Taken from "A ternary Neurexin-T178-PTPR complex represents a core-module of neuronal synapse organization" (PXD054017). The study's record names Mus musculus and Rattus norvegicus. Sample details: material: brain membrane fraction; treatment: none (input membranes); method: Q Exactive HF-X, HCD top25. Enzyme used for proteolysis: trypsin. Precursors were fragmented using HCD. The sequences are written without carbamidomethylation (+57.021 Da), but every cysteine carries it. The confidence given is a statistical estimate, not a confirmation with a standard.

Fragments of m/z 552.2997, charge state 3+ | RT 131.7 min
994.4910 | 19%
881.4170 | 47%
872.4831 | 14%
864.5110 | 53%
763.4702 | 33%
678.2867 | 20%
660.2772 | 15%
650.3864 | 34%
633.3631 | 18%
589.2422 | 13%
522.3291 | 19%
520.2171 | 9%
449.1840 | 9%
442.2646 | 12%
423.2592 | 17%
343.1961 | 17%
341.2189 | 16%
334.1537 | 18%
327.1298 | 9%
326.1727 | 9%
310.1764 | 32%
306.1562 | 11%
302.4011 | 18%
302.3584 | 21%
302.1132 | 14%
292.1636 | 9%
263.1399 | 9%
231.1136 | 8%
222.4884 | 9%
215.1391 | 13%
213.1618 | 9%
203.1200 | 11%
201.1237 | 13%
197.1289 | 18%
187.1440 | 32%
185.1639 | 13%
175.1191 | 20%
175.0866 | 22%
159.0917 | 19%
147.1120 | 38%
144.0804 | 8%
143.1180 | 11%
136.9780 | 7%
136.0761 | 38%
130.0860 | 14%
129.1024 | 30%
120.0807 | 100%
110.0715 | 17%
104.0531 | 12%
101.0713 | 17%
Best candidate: FWDASAITLQVLYK
Estimated confidence: 99%
Mods: none
Elemental formula: C80H119N17O21
Theoretical neutral mass: 1653.8766 Da
Explained intensity: 71%
Cleavages seen: 11 of 13
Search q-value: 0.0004
Precursor neutral mass: 1653.877 Da
Order not shown by the fragments: F1-W2, S5-A6
Ions assigned: 147.1120 y1 | 310.1764 y2 | 423.2592 y3 | 522.3291 y4 | 650.3864 y5 | 763.4702 y6 | 864.5110 y7 | 334.1537 b2 | 449.1840 b3 | 520.2171 b4 | 678.2867 b6 | 129.1024 y1-H2O | 130.0860 y1-NH3 | 292.1636 y2-H2O | 633.3631 y5-NH3 | 589.2422 b5-H2O | 660.2772 b6-H2O | 306.1562 a2 | 185.1639 VL-CO internal | 187.1440 IT-CO internal | 197.1289 IT-H2O internal | 213.1618 VL internal | 215.1391 IT internal | 302.1132 WD internal | 341.2189 LQV internal | 343.1961 TLQ internal | 442.2646 TLQV internal | 101.0713 Imm-Q | 120.0807 Imm-F | 136.0761 Imm-Y | 159.0917 Imm-W